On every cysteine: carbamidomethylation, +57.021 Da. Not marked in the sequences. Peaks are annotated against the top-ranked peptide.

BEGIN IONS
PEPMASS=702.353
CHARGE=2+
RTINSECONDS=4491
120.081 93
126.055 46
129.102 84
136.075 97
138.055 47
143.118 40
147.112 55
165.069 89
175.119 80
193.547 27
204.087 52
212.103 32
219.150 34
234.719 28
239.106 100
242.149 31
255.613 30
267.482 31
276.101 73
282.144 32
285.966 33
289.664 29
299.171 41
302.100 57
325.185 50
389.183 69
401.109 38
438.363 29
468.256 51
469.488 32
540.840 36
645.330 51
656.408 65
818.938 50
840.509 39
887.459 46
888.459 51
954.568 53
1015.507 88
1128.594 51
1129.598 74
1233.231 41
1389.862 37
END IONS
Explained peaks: 175.119 -> y1, 212.103 -> b2-CH4SO, 276.101 -> b2, 325.185 -> b3-CH4SO, 389.183 -> b3, 645.330 -> y5, 887.459 -> y7, 888.459 -> y7 isotope, 1015.507 -> y8, 1128.594 -> y9
Best match: M(+15.99)QLQEIQDNIR (99%)
Molecular formula: C57H98N18O21S; Intensity explained: 27%; Bonds covered: 5 of 10; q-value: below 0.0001; Observed mass: 1402.691 Da; Stretches of unproven order: M1-Q2, E5-I6, Q7-I10

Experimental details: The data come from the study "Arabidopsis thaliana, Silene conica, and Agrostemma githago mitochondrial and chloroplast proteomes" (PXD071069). Sample conditions: organism: Arabidopsis thaliana; strain: Col-0; material: purified chloroplasts from rosette leaves; time: about 9 weeks after sowing; medium: potting mix, short day (10 h light); extract: PreOmics iST lysis, S-trap tryptic digest. Proteins were cut into peptides with trypsin. The instrument in this experiment was Q Exactive HF; ions were fragmented by HCD.